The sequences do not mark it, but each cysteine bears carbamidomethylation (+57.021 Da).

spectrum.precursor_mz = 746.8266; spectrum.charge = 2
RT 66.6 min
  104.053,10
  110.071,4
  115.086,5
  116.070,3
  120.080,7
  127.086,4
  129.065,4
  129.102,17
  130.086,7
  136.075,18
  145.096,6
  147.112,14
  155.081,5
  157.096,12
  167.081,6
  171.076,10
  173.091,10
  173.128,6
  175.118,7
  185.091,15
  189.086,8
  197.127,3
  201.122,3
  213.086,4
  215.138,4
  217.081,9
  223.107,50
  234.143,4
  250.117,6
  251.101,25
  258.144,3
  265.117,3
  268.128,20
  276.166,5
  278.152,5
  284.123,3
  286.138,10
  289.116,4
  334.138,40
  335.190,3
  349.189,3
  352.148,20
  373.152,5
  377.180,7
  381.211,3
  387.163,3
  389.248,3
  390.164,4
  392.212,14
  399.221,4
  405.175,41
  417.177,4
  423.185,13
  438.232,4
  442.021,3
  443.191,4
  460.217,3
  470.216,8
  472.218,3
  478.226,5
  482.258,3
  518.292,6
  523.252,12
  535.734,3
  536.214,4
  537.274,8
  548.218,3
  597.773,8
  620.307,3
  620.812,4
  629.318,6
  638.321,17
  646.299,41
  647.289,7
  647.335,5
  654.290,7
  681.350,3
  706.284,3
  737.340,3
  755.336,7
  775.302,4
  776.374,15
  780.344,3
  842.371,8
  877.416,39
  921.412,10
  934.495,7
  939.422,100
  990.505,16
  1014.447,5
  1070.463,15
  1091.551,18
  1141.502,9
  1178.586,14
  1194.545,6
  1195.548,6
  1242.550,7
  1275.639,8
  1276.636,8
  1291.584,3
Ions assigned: y1 +K (147.11) | y2 +S (234.14) | y3 +T (335.19) | y4 +G (392.21) | y5 +M (523.25) | y6 +M (654.29) | y7 +T (755.34) | y8 +S (842.37) | y9 +P (939.42) | y9(2+) (470.22) | y10 +M (1070.46) | y10(2+) (535.73) | y11 +A (1141.50) | y12 +T (1242.55) | b2 +SY (251.10) | b3 +T (352.15) | b4 +A (423.19) | y1-H2O (129.10) | y1-NH3 (130.09) | y9-H2O (921.41) | b3-H2O (334.14) | b4-H2O (405.18) | b5-H2O (536.21) | a2 (223.11) | TA-CO internal (145.10) | TA-H2O internal (155.08) | PS-CO internal (157.10) | PS-H2O internal (167.08) | ST-H2O internal (171.08) | TA internal (173.09) | PS internal (185.09) | ST internal (189.09) | YT internal (265.12) | PST-H2O internal (268.13) | PST internal (286.14) | MPST internal (417.18) | PSTMM internal (548.22) | Imm-M (104.05) | Imm-Y (136.08)
Putative peptide: SYTAMPSTMMGTSK
Probability correct: 0.99
Formula: C61H101N15O22S3
Precursor error: -1.4 ppm
Explained intensity: 58%
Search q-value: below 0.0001
Measured neutral mass: 1491.639 Da
Probably co-isolated: TDPSTLTEEEITR/2 at m/z 746.36, with y1 (175.12) | b2 (217.08) | y2 (276.17) | y3 (389.25) | y4 (518.29) | y5 (647.34) | y6 (776.37) | y7 (877.42) | y8 (990.51) | y9 (1091.55) | y10 (1178.59) | y11 (1275.64)

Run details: This sample is of Sparus aurata origin. Experimental condition: material: skin mucus; treatment: repeated net-handling. The digestion used trypsin. Mass spectrometer: Q Exactive.